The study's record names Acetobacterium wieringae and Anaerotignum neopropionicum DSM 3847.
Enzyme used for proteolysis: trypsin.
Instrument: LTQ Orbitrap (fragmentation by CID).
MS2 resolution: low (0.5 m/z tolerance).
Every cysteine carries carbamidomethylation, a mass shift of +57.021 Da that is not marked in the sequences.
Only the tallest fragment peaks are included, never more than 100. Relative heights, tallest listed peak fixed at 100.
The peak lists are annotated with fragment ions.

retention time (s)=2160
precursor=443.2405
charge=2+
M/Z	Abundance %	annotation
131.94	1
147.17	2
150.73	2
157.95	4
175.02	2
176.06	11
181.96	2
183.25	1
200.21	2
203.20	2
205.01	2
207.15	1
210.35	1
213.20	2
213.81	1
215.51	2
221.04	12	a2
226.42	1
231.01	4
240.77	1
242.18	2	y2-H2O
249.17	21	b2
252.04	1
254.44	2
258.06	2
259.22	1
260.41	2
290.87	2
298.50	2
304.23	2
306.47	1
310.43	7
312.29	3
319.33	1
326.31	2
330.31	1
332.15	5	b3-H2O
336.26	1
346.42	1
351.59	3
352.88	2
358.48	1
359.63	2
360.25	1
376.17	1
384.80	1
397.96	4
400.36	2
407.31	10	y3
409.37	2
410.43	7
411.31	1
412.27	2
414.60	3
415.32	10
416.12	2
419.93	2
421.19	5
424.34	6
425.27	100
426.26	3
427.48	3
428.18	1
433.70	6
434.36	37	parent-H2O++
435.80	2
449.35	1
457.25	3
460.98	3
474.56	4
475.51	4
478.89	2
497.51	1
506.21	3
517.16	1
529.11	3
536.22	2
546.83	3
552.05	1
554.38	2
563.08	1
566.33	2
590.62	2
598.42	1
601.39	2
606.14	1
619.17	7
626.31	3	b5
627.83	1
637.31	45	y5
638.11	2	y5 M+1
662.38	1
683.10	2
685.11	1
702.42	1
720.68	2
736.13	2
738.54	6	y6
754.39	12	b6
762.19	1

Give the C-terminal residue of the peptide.
Leucine or isoleucine, written L/I.

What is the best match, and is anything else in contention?
FTTEFKL
Chance of being right: 0.99

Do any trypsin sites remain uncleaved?
The chain stayed uncut after K6, which makes 1.

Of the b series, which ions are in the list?
b2, b5 and b6.

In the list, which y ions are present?
y3, y5 and y6.

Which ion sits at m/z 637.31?
It is y5 at m/z 637.31: the last 5 residues (TEFKL), charge 1+.